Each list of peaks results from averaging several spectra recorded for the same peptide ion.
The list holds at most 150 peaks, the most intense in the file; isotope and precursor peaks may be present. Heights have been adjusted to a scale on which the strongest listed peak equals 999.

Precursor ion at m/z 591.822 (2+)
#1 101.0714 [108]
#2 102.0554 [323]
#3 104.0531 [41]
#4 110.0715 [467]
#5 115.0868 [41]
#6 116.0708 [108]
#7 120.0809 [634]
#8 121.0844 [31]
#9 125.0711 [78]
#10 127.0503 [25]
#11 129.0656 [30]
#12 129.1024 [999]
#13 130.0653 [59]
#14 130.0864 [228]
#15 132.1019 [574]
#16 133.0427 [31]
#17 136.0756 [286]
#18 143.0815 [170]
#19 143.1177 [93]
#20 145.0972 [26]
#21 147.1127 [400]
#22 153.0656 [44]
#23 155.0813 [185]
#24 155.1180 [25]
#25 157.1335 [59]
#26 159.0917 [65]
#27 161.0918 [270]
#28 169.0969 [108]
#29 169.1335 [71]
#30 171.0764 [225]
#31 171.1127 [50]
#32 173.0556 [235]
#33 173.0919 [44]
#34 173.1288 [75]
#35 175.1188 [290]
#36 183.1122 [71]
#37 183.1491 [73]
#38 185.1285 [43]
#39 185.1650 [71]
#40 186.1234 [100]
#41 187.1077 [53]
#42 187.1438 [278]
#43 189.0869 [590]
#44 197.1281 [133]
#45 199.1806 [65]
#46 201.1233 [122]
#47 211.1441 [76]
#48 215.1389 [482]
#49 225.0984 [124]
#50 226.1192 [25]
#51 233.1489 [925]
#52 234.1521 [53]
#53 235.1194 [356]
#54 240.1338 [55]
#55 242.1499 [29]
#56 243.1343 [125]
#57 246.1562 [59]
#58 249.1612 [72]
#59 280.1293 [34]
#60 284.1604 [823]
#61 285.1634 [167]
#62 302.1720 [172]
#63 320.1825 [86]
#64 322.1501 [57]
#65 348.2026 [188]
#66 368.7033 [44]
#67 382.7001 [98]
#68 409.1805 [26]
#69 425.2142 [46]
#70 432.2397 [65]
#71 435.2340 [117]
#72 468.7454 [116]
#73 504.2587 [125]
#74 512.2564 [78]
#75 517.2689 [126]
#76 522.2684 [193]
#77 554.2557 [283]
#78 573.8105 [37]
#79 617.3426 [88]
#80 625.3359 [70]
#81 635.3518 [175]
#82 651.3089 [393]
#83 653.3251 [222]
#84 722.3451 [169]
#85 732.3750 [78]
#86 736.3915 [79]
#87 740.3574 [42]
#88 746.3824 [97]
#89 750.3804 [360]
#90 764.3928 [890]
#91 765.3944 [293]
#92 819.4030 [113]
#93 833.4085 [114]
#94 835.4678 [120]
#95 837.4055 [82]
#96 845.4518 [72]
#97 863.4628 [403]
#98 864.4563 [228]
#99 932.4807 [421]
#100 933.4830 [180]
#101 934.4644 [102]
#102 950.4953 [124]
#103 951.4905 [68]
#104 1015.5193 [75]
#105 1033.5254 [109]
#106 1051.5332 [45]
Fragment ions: 102.0554 (immonium E), 110.0715 (immonium H), 132.1019 (y1), 183.1491 (a2), 211.1441 (b2), 215.1389 (y2-H2O), 233.1489 (y2), 234.1521 (y2 M+1), 302.1720 (y3-H2O), 320.1825 (y3), 322.1501 (int PHS), 348.2026 (b3), 382.7001 (b7^2), 409.1805 (int PHSS), 425.2142 (int HSSL), 435.2340 (b4), 504.2587 (b5-H2O), 517.2689 (b10-H2O^2), 522.2684 (b5), 617.3426 (b6-H2O), 635.3518 (b6), 651.3089 (int PHSSLE), 736.3915 (a7), 746.3824 (b7-H2O), 764.3928 (b7), 765.3944 (b7 M+1), 835.4678 (a8), 845.4518 (b8-H2O), 863.4628 (b8), 864.4563 (b8 M+1), 932.4807 (b9-H2O), 933.4830 (b9-H2O M+1), 950.4953 (b9), 951.4905 (b9 M+1), 1033.5254 (b10-H2O), 1051.5332 (b10)
Possible identities:
  IPHSSLEVSTL - confident, 99%
PTMs: none
Calculated mass: 1181.6292 Da
Bonds covered: 9 of 10
From protein: Protein tas (tas, P0A9T4)
Residues: 6-16
Species: Escherichia coli

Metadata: The material is from Escherichia coli. Fragmentation mode: HCD.